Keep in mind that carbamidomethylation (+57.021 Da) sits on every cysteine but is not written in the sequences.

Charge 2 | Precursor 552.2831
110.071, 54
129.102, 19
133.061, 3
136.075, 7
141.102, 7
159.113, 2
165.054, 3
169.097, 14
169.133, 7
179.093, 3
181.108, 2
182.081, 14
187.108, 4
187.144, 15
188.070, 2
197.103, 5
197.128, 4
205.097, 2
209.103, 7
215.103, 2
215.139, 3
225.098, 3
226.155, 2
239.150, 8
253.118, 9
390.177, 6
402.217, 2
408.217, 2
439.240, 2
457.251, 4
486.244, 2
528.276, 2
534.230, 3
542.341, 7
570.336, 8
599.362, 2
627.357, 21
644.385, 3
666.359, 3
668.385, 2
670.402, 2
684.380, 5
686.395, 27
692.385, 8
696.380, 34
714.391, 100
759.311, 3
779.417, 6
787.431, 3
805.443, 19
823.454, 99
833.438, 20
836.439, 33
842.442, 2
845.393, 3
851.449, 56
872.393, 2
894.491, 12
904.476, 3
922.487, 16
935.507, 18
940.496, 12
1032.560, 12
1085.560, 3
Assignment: VRNSIGSHAY (0.99)
Precursor error: -0.3 ppm
Matched intensity: 69%
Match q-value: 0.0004
Protein match: Putative aminopeptidase W07G4.4 (lap-2, Q27245)
Precursor neutral mass: 1102.552 Da
Residues the ladder does not order: V1-S4
Peak annotations:
| m/z | ion |
|---|---|
| 182.08 | y1 +Y |
| 253.12 | y2 +A |
| 390.18 | y3 +H |
| 534.23 | y5 +GS |
| 457.25 | b4 |
| 570.34 | b5 +I |
| 627.36 | b6 +G |
| 714.39 | b7 +S |
| 851.45 | b8 +H |
| 922.49 | b9 +A |
| 239.15 | b2-NH3 |
| 439.24 | b4-H2O |
| 696.38 | b7-H2O |
| 833.44 | b8-H2O |
| 904.48 | b9-H2O |
| 542.34 | a5 |
| 599.36 | a6 |
| 686.40 | a7 |
| 823.45 | a8 |
| 894.49 | a9 |
| 181.11 | internal HA-CO |
| 197.10 | internal SH-CO |
| 209.10 | internal HA |
| 225.10 | internal SH |
| 110.07 | imm(H) |
| 136.08 | imm(Y) |

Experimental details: Sample organism: Caenorhabditis elegans. Protease for the digest: chymotrypsin.